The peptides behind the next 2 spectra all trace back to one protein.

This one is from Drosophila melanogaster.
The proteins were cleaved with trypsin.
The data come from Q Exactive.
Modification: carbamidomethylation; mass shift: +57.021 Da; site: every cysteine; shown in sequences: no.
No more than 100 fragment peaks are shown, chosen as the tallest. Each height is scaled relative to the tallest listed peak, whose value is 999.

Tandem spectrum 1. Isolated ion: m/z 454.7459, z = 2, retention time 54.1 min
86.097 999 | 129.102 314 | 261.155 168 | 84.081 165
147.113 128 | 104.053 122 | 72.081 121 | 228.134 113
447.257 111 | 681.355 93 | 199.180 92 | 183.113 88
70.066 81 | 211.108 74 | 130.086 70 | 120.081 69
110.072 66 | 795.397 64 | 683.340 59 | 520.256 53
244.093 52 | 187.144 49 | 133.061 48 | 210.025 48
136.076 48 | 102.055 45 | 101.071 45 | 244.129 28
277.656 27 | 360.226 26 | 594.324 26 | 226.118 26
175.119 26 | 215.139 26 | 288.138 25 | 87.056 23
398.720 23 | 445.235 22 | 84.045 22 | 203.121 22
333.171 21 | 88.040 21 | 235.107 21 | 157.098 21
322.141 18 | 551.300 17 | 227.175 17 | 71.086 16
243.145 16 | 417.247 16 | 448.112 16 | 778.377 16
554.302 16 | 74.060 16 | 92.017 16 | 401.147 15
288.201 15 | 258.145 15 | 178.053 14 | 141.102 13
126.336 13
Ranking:
#1 LNSFSVNK (very strong)
Matched peaks: 72.081 (imm(V)), 84.081 (imm(K-NH3)), 86.097 (imm(L/I)), 87.056 (imm(N)), 120.081 (imm(F)), 129.102 (y1-H2O), 130.086 (y1-NH3), 147.113 (y1), 211.108 (b2-NH3), 228.134 (b2), 235.107 (internal-SF), 243.145 (y2-H2O), 244.129 (y2-NH3), 261.155 (y2), 322.141 (internal-SFS), 360.226 (y3), 447.257 (y4), 594.324 (y5), 681.355 (y6), 778.377 (y7-NH3), 795.397 (y7)

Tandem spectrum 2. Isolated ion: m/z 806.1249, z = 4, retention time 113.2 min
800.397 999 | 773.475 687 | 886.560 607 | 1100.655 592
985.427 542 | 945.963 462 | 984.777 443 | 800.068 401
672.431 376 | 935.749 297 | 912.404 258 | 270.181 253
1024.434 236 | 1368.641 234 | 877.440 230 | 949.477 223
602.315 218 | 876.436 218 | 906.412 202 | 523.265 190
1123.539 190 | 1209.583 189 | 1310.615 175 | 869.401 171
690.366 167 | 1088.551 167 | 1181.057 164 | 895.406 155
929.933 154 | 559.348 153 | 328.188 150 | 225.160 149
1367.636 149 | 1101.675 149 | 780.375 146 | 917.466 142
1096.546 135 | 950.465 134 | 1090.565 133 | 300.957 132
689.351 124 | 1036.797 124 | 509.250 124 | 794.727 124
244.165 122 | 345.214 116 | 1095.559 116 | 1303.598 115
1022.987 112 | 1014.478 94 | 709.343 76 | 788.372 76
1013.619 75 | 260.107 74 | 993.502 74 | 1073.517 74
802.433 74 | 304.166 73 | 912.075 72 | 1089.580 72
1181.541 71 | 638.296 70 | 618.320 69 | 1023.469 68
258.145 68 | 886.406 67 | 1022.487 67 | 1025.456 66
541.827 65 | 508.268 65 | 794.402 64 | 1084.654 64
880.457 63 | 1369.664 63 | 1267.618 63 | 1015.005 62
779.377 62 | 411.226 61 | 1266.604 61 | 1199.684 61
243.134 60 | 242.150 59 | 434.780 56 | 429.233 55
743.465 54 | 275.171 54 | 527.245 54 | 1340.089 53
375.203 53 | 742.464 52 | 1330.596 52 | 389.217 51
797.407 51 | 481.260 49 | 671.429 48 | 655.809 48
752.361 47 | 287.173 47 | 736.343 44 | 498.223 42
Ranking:
#1 IGVFAEDEDTTGKSYSGREFDDLSPTEQK (very strong)
Matched peaks: 258.145 (y2-NH3), 270.181 (b3), 275.171 (y2), 602.315 (y5), 689.351 (y6), 752.361 (y13-H2O++), 802.433 (y7), 886.406 (y15++), 906.412 (b25+++), 912.075 (y24+++), 917.466 (y8), 929.933 (y16++), 935.749 (y25+++), 984.777 (y26+++), 1014.478 (y9-H2O), 1022.487 (y18++), 1022.987 (y18++ M+1), 1036.797 (y28+++), 1123.539 (y20++), 1181.057 (y21++)

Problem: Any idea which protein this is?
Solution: Calcium-transporting ATPase sarcoplasmic/endoplasmic reticulum type (SERCA, P22700).

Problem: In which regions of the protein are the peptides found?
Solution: LNSFSVNK (452-459), IGVFAEDEDTTGKSYSGREFDDLSPTEQK (639-667).

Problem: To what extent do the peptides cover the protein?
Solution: Covered: 37 of 1020 residues = 4%.